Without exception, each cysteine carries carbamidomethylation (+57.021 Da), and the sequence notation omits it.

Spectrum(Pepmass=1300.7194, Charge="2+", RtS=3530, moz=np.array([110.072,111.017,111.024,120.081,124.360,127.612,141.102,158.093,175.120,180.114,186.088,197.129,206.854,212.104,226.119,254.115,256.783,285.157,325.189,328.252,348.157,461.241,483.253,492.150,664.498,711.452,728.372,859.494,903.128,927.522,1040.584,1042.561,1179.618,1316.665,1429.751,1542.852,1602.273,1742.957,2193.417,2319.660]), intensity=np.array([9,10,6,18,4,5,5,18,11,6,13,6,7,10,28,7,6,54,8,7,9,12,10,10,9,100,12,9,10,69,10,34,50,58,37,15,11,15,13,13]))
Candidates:
1. NAVLFEAISLIIHHDSEPNLLVR (near certain)
Modifications: none
Molecular formula: C118H190N32O34
Precursor mass error: +4.6 ppm
Matched intensity: 76%
Backbone bonds with an ion: 11 of 22
From protein: AP-2 complex subunit alpha-2 (AP2A2, O94973)
Precursor neutral mass: 2599.424 Da
Order not shown by the fragments: N1-A2, L4-I8, S9-L10, S16-E17, P18-V22
Annotation:
110.072 H immonium
120.081 F immonium
158.093 a2
175.120 y1
186.088 b2
212.104 internal-PN
285.157 b3
325.189 internal-PNL
348.157 internal-FEA
461.241 internal-LFEA
711.452 y6
728.372 b7-NH3
927.522 y8
1040.584 b10-H2O
1042.561 y9
1179.618 y10
1316.665 y11
1429.751 y12
1542.852 y13
1742.957 y15

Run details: The biological source of the sample is Homo sapiens. For digestion, trypsin was used. MS2 fragmentation method: HCD.